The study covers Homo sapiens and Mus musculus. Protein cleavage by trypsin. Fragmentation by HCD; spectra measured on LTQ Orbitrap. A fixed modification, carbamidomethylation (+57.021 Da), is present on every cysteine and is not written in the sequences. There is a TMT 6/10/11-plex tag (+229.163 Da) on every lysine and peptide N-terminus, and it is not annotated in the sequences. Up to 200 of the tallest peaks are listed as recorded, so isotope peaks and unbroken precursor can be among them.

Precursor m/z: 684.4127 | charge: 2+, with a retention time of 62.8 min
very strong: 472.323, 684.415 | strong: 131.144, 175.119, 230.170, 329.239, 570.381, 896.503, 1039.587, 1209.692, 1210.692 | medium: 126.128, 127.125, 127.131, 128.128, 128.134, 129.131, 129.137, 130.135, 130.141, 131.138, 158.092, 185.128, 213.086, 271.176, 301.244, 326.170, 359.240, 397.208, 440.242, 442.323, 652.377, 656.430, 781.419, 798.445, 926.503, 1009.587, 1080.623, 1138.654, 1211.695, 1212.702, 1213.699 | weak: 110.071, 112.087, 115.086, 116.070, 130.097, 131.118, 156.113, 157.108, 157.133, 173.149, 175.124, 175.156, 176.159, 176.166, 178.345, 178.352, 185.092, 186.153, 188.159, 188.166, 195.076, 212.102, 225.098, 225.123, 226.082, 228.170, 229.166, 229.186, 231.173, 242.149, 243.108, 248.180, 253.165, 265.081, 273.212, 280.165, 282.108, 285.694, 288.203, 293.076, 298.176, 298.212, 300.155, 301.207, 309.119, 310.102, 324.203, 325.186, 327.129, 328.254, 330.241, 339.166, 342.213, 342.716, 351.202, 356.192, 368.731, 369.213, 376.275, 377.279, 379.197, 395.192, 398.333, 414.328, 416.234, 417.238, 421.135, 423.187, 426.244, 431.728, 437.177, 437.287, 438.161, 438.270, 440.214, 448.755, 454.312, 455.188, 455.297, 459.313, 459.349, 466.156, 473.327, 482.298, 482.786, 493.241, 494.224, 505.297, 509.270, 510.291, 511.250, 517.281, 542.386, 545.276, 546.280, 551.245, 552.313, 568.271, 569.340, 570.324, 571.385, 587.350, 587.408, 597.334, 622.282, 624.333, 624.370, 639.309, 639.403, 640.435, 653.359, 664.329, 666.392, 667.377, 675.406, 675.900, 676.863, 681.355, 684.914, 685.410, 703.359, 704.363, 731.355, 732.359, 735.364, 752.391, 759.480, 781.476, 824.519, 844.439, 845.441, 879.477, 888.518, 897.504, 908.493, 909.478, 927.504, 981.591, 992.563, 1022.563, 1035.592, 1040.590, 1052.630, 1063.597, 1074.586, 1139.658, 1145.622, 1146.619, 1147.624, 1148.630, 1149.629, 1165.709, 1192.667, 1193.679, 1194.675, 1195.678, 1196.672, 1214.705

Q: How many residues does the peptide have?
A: The peptide is 10 residues long.

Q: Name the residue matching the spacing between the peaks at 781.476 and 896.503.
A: Between the peaks lies a gap of 115.027, matching aspartate (D), for which the residue mass is 115.027.

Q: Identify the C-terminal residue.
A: The residue is arginine (R).

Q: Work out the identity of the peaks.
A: 175.119 -> y_1; 288.203 -> y_2; 359.240 -> y_3; 472.323 -> y_4; 587.350 -> y_5; 798.445 -> y_7; 926.503 -> y_8; 1039.587 -> y_9; 329.239 -> b_1; 442.323 -> b_2; 570.381 -> b_3; 781.476 -> b_5; 896.503 -> b_6; 1009.587 -> b_7; 1080.623 -> b_8; 157.108 -> y_1-H2O; 158.092 -> y_1-NH3; 271.176 -> y_2-NH3; 342.213 -> y_3-NH3; 454.312 -> y_4-H2O; 455.297 -> y_4-NH3; 569.340 -> y_5-H2O; 570.324 -> y_5-NH3; 666.392 -> y_6-H2O; 667.377 -> y_6-NH3; 781.419 -> y_7-NH3; 908.493 -> y_8-H2O; 909.478 -> y_8-NH3; 1022.563 -> y_9-NH3; 879.477 -> b_6-NH3; 992.563 -> b_7-NH3; 1063.597 -> b_8-NH3; 301.244 -> a_1; 414.328 -> a_2; 542.386 -> a_3; 981.591 -> a_7; 1052.630 -> a_8; 675.406 -> parent-H2O 2+; 675.900 -> parent-NH3 2+; 684.415 -> parent 2+; 157.133 -> int. LA-CO; 185.092 -> int. PD-CO; 185.128 -> int. LA; 212.102 -> int. NP; 213.086 -> int. PD; 242.149 -> int. LQ; 243.108 -> int. QN; 298.212 -> int. LAL; 300.155 -> int. DLA; 326.170 -> int. PDL; 327.129 -> int. NPD; 356.192 -> int. LQN; 397.208 -> int. PDLA; 440.214 -> int. NPDL; 455.188 -> int. QNPD; 510.291 -> int. PDLAL; 112.087 -> Imm-R-NH3; 230.170 -> intact tag; 126.128 -> reporter ion; 127.125 -> reporter ion; 127.131 -> reporter ion; 128.128 -> reporter ion; 128.134 -> reporter ion; 129.131 -> reporter ion; 129.137 -> reporter ion; 130.135 -> reporter ion; 130.141 -> reporter ion; 131.138 -> reporter ion; 131.144 -> reporter ion; 231.173 -> intact tag M+1; 330.241 -> b_1 M+1; 473.327 -> y_4 M+1; 571.385 -> b_3 M+1; 684.914 -> parent 2+ M+1; 685.410 -> parent 2+ M+2; 897.504 -> b_6 M+1; 927.504 -> y_8 M+1; 1040.590 -> y_9 M+1

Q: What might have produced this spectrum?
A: VLQNPDLALR
Match confidence: confident, 99%